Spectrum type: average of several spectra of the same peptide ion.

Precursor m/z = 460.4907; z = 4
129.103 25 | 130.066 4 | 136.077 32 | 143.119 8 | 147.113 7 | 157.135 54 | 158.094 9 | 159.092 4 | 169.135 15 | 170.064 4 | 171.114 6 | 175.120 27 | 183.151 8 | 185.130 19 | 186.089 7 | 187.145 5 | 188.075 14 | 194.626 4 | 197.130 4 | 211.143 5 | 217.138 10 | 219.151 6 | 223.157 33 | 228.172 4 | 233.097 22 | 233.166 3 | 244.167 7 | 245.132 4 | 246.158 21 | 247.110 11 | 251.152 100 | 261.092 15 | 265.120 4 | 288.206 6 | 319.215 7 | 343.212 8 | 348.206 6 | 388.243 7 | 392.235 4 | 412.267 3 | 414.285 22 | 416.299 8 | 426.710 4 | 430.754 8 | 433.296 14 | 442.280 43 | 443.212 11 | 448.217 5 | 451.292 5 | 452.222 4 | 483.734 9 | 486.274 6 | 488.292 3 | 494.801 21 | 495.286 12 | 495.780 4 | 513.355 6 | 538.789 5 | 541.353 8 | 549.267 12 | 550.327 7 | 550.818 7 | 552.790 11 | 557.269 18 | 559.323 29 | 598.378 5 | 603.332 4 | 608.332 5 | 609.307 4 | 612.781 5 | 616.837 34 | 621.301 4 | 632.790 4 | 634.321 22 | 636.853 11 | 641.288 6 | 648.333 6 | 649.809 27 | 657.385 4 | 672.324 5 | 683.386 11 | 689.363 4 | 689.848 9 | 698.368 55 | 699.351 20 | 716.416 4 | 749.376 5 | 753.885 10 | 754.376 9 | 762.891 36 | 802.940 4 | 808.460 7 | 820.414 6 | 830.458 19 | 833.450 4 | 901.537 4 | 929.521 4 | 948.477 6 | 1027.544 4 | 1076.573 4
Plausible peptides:
  RVSVVGQFNYWDGRR | firm, 99%
Modified residues: none
Monoisotopic mass: 1837.9336 Da
Share of listed intensity explained: 23%
Backbone bonds with an ion: 10 of 14
Protein match: 1,4-alpha-glucan branching enzyme GlgB (glgB, P07762)
Location: 149-163
Organism: Escherichia coli
Order not shown by the fragments: R1-S3, W11-D12, G13-R14
Peak identities: b(4) 442.280 | Imm-Y 136.077 | y(10)^2 649.809 | y(1) 175.120 | a(4) 414.285 | y(11)^2 699.351 | y(8)^2 557.269 | y(7)^2 483.734 | y(1)-NH3 158.094 | b(3) 343.212 | b(5) 541.353 | y(3) 388.243 | a(5) 513.355 | y(10)-NH3^2 641.288 | y(9)-NH3^2 612.781 | b(6) 598.378 | y(5)-NH3 672.324 | Imm-W 159.092 | y(9)^2 621.301 | y(3)^2 194.626 | y(6)^2 426.710 | y(5) 689.363

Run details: This sample is of Escherichia coli origin. The technique used to fragment the peptides was HCD.